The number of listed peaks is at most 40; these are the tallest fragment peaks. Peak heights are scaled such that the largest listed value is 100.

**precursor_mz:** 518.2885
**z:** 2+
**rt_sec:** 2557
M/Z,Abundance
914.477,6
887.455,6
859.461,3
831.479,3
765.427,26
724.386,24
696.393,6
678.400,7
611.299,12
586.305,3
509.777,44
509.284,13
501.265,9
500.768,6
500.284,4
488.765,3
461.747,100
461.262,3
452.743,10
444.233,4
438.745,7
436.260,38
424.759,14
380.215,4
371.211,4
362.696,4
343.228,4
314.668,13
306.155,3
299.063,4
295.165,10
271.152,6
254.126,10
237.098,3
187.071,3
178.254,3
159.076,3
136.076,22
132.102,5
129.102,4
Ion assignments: 132.10 y1; 136.08 Imm-Y; 254.13 b2-NH3; 271.15 b2; 295.17 y2; 306.16 b6-NH3++; 314.67 b6++; 362.70 b7-NH3++; 371.21 b7++; 444.23 b8-NH3++; 452.74 b8++; 461.26 y8++; 509.28 prec-H2O++; 509.78 prec-NH3++; 611.30 b6-NH3; 678.40 y6; 724.39 b7-NH3; 765.43 y7; 887.46 b8-NH3
Likeliest peptide: NRSGGRLYL, firm
Mods: none
Chemical formula: C44H74N16O13
Theoretical neutral mass: 1034.5621 Da
Share of listed intensity explained: 50%
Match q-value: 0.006
Organism: Homo sapiens
Neutral mass: 1034.562 Da
Order not shown by the fragments: G4-R6

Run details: The sample was obtained from Homo sapiens. Peptides analyzed as is, no protease digest. Dissociation method: HCD.